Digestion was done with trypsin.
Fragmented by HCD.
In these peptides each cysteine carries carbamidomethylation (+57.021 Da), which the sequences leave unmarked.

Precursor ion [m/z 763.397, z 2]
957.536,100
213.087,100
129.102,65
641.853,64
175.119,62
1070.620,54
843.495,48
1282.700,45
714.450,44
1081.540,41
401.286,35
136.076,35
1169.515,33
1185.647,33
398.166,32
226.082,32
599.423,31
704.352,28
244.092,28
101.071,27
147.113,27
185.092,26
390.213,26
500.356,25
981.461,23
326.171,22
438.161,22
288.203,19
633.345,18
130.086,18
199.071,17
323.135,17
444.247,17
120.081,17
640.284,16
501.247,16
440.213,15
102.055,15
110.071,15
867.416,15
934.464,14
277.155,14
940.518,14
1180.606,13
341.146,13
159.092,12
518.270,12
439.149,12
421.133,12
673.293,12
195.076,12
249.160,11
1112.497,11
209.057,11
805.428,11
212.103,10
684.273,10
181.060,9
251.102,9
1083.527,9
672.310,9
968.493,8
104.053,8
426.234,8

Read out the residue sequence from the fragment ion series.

The neutral mass of the precursor (m/z 763.397, 2+) is 1524.779 Da.

Reading the y ions from the C-terminus, with water plus a proton (19.018) as the start:
y1 175.119: +156.101 = R
y2 288.203: +113.084 = L/I
y3 401.286: +113.083 = L/I
y4 500.356: +99.070 = V
y5 599.423: +99.067 = V
y6 714.450: +115.027 = D
y7 843.495: +129.045 = E
y8 957.536: +114.041 = N
y9 1070.620: +113.084 = L/I
y10 1185.647: +115.027 = D
y11 1282.700: +97.053 = P
Last y ion to MH+: 243.09 = maybe D + Q, or E + N, or G + W; order not shown

b series, N-terminal end first, starting from the mass of a proton (1.007):
b2 244.092: +243.085 = maybe D + Q, or E + N, or G + W; order not shown
b3 341.146: +97.054 = P

Combined: <243.085>PDLNEDVVLLR. These steps give only the mass of each gap. L = Leu or Ile.

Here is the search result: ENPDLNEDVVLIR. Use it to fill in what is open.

243.085 = EN (calculated 243.086)
Total: 1524.778 Da calculated, 1524.779 Da from the precursor.

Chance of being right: 0.99
Peak identities: a1 (102.055); y1 (175.119); internal PD-28 (185.092); internal NP (212.103); internal PD (213.087); b2-18 (226.082); b2 (244.092); y2 (288.203); b3-18 (323.135); internal PDL (326.171); b3 (341.146); y3 (401.286); b4-18 (438.161); b4-17 (439.149); internal NPDL (440.213); y4 (500.356); y5 (599.423); y11-17^2 (633.345); y11^2 (641.853); y6 (714.450); y7 (843.495); y8-17 (940.518); y8 (957.536); y9 (1070.620); y10 (1185.647); y11 (1282.700)
Likely interfering peptide: ETQGMNYWQGWK (2+, m/z 764.34): y1 (147.113); y3 (390.213); y4 (518.270); y5 (704.352); y6 (867.416); y7 (981.461); y8 (1112.497); y9 (1169.515)